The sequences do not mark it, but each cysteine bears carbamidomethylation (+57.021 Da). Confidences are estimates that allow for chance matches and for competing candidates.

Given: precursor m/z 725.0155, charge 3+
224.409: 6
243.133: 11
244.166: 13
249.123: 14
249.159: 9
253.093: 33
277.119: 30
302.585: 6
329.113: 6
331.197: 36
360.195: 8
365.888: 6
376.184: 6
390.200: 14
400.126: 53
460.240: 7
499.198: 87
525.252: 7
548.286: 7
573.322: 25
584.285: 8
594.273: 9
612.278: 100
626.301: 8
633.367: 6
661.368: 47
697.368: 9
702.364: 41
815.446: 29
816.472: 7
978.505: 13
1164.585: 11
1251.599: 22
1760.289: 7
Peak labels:
244.166: y2+ +PK
331.197: y3+ +S
460.240: y4+ +E
573.322: y5+ +L
702.364: y6+ +E
815.446: y7+ +L
978.505: y8+ +Y
1164.585: y10+ +GE
1251.599: y11+ +S
626.301: y11++
277.119: b2+ +FE
390.200: b3+ +L
249.123: a2+
376.184: internal LFD
Putative IDs:
1) FELFDGNVSGEYLELESPK (confidence 0.99)
Mods: none; Mass error: -0.7 ppm; Matched intensity: 38%; Backbone bonds with an ion: 11 of 18; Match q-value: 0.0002; Residues whose order the peaks leave open: F1-E2, F4-V8, G10-E11, P18-K19

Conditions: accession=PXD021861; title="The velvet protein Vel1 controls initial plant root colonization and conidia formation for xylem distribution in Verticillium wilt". This sample is of Verticillium dahliae JR2 origin. Experimental condition: strain: JR2; material: mycelium; medium: potato dextrose medium; time: 72 h growth; extract: GFP-Trap affinity pull-down. Peptides were produced with trypsin as the protease. The spectra were recorded on Q Exactive HF. Multiply charged fragments may be listed at their singly charged m/z, since the data were charge-deconvoluted.